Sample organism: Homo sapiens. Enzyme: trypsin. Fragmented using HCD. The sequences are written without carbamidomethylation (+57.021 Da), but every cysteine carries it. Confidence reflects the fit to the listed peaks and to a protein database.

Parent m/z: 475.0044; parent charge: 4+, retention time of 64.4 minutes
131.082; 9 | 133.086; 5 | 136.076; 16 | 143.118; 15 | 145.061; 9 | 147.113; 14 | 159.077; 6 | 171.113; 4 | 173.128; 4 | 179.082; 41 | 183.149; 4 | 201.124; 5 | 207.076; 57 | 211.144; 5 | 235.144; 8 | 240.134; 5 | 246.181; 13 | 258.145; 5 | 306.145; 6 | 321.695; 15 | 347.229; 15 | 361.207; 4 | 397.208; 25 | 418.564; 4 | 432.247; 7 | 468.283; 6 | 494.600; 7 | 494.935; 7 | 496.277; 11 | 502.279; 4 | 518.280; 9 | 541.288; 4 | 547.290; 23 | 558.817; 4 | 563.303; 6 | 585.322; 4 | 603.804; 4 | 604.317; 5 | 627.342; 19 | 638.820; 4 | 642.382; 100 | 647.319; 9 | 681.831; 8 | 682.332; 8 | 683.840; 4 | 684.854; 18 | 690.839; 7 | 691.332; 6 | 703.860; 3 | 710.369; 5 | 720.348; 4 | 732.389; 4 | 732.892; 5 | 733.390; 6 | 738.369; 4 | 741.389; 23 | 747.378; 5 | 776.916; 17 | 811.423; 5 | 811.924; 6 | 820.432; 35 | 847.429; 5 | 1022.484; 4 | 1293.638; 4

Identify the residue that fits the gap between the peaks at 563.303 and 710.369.
Difference 147.066, in line with phenylalanine (F) (residue mass 147.068).

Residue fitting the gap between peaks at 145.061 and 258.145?
Difference 113.084, in line with leucine or isoleucine (L/I) (residue mass 113.084).

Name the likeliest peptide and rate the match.
1. SGLSALDHIRHFTDSLK (99%)

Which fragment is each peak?
145.061 b(2), 147.113 y(1), 240.134 b(3)-18, 258.145 b(3), 347.229 y(3), 418.564 y(10)^3+, 494.600 y(12)^3+, 494.935 y(12)^3+ isotope, 518.280 y(13)^3+, 547.290 y(14)^3+, 558.817 y(9)^2+, 563.303 y(5), 627.342 y(10)^2+, 684.854 y(11)^2+, 710.369 y(6), 732.389 y(12)-18^2+, 732.892 y(12)-18^2+ isotope, 733.390 y(12)-18^2+ 2nd isotope, 776.916 y(13)^2+, 811.423 y(14)-18^2+, 811.924 y(14)-17^2+, 820.432 y(14)^2+, 847.429 y(7)

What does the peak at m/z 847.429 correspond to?
m/z 847.429, ion y(7), the last 7 residues (HFTDSLK), charge 1+.

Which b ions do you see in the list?
b2 and b3.

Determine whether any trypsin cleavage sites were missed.
Number missed: 1, directly after R10.